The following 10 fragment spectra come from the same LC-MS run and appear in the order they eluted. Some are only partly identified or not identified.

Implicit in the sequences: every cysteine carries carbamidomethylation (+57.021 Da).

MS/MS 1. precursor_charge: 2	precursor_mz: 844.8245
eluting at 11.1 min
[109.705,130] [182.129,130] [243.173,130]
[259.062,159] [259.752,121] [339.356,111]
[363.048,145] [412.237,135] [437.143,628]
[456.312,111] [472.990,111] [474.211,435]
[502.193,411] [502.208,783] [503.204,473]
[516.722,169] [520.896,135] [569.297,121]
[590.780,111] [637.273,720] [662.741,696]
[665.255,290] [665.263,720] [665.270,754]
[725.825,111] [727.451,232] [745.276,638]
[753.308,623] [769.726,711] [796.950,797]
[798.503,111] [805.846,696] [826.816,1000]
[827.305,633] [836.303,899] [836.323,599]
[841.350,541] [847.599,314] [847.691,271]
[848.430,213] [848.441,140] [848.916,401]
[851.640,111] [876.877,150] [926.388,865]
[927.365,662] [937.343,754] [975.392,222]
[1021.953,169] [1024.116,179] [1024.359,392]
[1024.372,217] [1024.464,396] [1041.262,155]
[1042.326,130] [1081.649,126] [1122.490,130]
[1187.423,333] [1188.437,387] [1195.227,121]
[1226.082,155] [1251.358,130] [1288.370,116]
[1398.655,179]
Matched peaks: a5 (474.211) | b5 (502.208) | a6 (637.273) | y11++ (662.741) | b6 (665.270) | y6-H2O (745.276) | prec-NH3++ (836.303) | y8 (937.343) | y9 (1024.372) | y10 (1187.423)
Putative IDs: {"YGGSHYSSSGY(ph)SNSR": 0.80}

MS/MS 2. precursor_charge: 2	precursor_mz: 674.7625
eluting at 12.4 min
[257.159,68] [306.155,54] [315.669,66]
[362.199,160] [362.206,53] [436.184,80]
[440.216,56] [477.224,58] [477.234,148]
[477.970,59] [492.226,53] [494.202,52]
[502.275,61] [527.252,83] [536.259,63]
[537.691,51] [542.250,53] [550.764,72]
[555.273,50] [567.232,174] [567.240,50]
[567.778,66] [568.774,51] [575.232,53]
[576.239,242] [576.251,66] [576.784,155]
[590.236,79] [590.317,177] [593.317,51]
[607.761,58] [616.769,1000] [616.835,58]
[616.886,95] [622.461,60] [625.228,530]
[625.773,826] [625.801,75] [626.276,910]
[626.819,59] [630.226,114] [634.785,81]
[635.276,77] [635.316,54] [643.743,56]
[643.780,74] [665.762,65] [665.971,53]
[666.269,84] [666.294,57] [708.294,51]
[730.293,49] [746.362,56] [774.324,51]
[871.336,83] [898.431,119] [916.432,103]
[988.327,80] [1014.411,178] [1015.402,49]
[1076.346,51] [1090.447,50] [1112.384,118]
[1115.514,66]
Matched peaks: b3-H3PO4 (306.155) | y3 (362.206) | y4 (477.234) | b9++ (537.691) | y10-H3PO4++ (576.239) | y5 (590.317) | y10++ (625.228) | prec-H3PO4++ (625.773) | prec-H3PO4++ isotope (626.276) | prec-H2O++ (665.762) | prec-H2O++ isotope (666.269) | y7-H3PO4 (746.362) | b7-H3PO4 (774.324) | y9-H3PO4 (1014.411) | y9 (1112.384)
Putative IDs: {"VHS(ph)TSS(ph)LDSQK": 0.35, "VHS(ph)TS(ph)SLDSQK": 0.30, "VHS(ph)T(ph)SSLDSQK": 0.15, "VHST(ph)SS(ph)LDSQK": 0.05}

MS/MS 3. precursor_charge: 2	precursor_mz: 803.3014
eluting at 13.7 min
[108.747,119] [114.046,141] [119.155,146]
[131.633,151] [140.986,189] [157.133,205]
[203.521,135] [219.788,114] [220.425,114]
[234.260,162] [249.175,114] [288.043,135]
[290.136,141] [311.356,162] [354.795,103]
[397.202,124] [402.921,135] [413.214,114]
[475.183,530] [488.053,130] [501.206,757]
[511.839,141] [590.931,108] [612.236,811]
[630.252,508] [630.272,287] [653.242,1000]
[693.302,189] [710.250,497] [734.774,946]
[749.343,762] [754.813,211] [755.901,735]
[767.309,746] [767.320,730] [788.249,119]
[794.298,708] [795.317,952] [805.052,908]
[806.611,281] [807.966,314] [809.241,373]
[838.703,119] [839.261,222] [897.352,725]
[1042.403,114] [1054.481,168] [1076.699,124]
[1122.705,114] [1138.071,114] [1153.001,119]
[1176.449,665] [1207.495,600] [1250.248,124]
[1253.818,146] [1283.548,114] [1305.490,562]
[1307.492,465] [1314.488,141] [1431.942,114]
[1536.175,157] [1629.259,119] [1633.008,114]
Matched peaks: b4 (501.206) | b5-H2O (612.236) | b5 (630.252) | y9++ (653.242) | y4 (710.250) | y10++ (734.774) | b6 (767.309) | prec-H2O++ (794.298) | y8 (1176.449) | y9 (1305.490)
Putative IDs: {"HYEAEHEYY(ph)ER": 0.60, "HYEAEHEY(ph)YER": 0.40}

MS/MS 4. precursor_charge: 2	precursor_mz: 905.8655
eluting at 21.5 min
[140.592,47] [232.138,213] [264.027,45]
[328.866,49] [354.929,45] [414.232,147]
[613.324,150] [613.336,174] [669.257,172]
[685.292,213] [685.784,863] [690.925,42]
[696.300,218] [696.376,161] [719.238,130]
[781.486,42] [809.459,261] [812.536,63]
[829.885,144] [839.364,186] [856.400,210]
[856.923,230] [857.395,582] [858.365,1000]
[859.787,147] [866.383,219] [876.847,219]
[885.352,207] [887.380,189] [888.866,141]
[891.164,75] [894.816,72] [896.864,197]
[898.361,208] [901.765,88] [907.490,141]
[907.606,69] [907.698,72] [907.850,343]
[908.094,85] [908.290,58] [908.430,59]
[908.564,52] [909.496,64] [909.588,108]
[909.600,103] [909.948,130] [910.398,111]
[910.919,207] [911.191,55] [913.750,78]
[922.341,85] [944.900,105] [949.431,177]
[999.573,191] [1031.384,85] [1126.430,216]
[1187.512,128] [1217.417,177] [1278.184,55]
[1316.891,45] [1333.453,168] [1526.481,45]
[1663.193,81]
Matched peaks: y2 (232.138) | b5 (685.292) | b7 (839.364) | prec-H2O++ (896.864) | y10 (1126.430)
Putative IDs: {"YYDSRPGGYGYGY(ph)GR": 0.30, "YYDSRPGGY(ph)GYGYGR": 0.15, "YYDSRPGGYGY(ph)GYGR": 0.15}

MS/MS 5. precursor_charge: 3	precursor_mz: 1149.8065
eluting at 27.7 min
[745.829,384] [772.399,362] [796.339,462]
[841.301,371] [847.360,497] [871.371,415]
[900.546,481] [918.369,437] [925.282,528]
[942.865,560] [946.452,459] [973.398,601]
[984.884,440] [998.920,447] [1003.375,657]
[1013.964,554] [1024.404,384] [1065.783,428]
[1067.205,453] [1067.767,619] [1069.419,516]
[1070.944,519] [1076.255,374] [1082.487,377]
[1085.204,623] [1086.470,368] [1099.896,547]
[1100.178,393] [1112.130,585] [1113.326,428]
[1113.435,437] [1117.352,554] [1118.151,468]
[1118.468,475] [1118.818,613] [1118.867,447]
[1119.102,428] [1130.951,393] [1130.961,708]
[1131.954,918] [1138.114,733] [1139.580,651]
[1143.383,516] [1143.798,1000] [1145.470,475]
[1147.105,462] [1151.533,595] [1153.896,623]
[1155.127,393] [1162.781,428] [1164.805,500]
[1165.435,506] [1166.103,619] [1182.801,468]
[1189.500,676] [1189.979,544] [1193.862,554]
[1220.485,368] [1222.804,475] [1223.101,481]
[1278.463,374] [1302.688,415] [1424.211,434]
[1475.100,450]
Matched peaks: nothing assigned
Putative IDs: no peptide assigned

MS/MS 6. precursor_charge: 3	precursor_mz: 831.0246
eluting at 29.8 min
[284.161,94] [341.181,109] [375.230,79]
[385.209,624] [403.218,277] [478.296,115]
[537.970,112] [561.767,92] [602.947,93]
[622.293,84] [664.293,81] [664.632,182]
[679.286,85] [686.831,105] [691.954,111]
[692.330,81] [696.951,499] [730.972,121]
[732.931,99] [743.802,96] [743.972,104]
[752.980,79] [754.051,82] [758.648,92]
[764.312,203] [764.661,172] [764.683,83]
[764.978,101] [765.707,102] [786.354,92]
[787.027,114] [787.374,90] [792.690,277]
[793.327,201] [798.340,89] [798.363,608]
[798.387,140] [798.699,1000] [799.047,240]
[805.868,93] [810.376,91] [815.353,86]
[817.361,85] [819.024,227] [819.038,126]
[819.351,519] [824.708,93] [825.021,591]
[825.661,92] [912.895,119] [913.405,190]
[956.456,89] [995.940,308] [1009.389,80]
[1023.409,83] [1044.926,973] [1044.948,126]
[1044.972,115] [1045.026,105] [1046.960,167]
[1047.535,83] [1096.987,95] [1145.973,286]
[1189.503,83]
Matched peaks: b3-H2O (284.161) | b4-H2O (385.209) | b4 (403.218) | y3 (478.296) | y9++ (561.767) | y11++ (686.831) | b7 (764.312) | y20+++ (793.327) | prec-H3PO4+++ (798.363) | prec-H3PO4+++ isotope (798.699) | prec-H2O+++ (825.021) | y15++ (912.895) | y17-H3PO4++ (995.940) | y17++ (1044.926) | y19-H3PO4++ (1096.987) | y19++ (1145.973) | y20++ (1189.503)
Putative IDs: {"LSTTPS(ph)PTSS(ph)LHEDGVEDFRR": 0.35, "LSTTPS(ph)PTS(ph)SLHEDGVEDFRR": 0.30, "LSTTPS(ph)PT(ph)SSLHEDGVEDFRR": 0.15}

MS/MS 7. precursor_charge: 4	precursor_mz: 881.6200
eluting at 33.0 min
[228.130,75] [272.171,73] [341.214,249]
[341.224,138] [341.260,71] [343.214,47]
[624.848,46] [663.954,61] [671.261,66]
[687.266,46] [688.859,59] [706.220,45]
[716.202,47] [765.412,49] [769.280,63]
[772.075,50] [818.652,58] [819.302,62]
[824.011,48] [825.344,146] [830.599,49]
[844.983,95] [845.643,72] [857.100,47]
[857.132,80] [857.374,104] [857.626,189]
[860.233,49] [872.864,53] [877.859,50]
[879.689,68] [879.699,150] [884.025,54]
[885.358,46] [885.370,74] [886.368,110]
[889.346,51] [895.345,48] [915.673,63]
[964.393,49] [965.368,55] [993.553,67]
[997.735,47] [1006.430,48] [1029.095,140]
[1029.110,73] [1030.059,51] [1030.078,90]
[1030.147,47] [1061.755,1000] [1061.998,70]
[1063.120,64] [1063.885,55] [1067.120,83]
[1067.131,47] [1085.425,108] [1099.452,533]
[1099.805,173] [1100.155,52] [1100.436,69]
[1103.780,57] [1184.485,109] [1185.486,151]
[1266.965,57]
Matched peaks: b2 (228.130) | y2 (272.171) | b3 (341.214) | prec-H3PO4++++ (857.132) | y26+++ (1061.755) | y27+++ (1099.452)
Putative IDs: {"VQIPVS(ph)RPDPEPVSDNEEDSY(ph)DEEIHDPR": 0.20, "VQIPVSRPDPEPVS(ph)DNEEDSY(ph)DEEIHDPR": 0.15, "VQIPVSRPDPEPVSDNEEDS(ph)Y(ph)DEEIHDPR": 0.10, "VQIPVS(ph)RPDPEPVS(ph)DNEEDSYDEEIHDPR": 0.05}

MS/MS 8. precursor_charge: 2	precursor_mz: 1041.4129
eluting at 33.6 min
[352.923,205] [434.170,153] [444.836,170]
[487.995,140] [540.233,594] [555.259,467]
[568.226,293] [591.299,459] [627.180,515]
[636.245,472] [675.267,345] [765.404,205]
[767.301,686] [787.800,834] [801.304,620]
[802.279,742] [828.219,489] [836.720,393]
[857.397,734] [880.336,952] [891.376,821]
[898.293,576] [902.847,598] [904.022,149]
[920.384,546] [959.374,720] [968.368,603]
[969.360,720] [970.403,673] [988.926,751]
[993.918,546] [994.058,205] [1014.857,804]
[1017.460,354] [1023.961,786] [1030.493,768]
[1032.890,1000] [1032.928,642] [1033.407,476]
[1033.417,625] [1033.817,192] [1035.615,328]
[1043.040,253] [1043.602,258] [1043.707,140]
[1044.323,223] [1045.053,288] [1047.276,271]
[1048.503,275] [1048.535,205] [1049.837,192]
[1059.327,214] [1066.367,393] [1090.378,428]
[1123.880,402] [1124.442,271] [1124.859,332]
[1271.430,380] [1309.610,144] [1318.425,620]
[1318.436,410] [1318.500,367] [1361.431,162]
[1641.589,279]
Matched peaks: y4 (555.259) | b6 (636.245) | b7-H2O (675.267) | y6 (765.404) | y12++ (767.301) | b15++ (902.847) | b9 (959.374) | b16++ (968.368) | prec-NH3++ (1032.890) | b14 (1641.589)
Putative IDs: {"AMMSQSGHEY(ph)DPINYMK": 0.45, "AMMSQS(ph)GHEYDPINYMK": 0.35, "AMMS(ph)QSGHEYDPINYMK": 0.20}

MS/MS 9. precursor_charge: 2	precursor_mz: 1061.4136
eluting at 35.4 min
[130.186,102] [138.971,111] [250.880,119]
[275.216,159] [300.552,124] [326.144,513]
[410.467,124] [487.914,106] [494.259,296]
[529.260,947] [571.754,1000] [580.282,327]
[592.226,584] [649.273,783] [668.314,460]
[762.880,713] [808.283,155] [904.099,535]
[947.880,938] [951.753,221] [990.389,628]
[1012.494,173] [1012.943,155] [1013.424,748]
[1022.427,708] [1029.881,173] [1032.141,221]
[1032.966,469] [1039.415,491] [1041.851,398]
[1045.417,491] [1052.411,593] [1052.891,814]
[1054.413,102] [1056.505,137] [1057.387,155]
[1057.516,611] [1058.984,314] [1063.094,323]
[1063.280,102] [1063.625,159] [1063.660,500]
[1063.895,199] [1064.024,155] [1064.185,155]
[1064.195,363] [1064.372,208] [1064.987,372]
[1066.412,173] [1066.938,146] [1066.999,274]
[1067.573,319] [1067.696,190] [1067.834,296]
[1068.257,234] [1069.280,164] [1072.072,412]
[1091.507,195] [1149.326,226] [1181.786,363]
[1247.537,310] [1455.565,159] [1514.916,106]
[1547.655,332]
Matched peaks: y10++ (529.260) | y6 (580.282) | b5 (592.226) | prec-H2O++ (1052.411) | prec-NH3++ (1052.891) | y10 (1057.516)
Putative IDs: {"(ac)-ADFDTY(ph)DDRAYSSFGGGR": 0.60}

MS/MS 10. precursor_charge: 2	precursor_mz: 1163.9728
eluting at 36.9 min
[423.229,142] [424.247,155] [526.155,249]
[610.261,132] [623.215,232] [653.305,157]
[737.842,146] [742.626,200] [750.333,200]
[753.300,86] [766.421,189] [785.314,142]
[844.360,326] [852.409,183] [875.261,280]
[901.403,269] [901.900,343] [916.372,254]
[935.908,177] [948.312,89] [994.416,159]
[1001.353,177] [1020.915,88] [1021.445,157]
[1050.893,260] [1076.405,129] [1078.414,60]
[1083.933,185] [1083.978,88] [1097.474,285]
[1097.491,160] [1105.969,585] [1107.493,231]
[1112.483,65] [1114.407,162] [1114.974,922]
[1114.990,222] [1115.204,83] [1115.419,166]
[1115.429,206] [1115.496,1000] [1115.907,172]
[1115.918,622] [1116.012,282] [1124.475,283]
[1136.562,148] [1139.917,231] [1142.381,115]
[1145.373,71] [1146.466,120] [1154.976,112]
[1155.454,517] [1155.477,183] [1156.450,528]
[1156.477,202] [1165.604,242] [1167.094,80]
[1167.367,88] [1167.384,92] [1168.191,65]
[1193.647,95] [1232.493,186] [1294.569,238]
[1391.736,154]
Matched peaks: y3 (423.229) | b5 (526.155) | b6 (623.215) | b8-H3PO4 (750.333) | y6 (766.421) | y15-NH3++ (844.360) | y16-H3PO4++ (852.409) | y16++ (901.403) | y16++ isotope (901.900) | y17-H3PO4++ (935.908) | b10 (1076.405) | y9 (1107.493) | prec-H3PO4++ (1114.990) | prec-H2O++ (1154.976) | prec-NH3++ (1155.454) | prec-H2O++ isotope (1155.477)
Putative IDs: {"GTEAS(ph)PPQNNSGSSS(ph)PVFTFR": 0.70, "GTEAS(ph)PPQNNSGSS(ph)SPVFTFR": 0.05, "GTEAS(ph)PPQNNSGS(ph)SSPVFTFR": 0.05}

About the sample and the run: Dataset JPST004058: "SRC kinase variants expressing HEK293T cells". The biological material was derived from Homo sapiens. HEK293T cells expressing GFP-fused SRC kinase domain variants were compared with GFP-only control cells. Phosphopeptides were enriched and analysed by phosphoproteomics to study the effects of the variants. The sample: strain: HEK293T; material: cell lysate; extract: TiO2 phosphopeptide enrichment. Digestion: trypsin.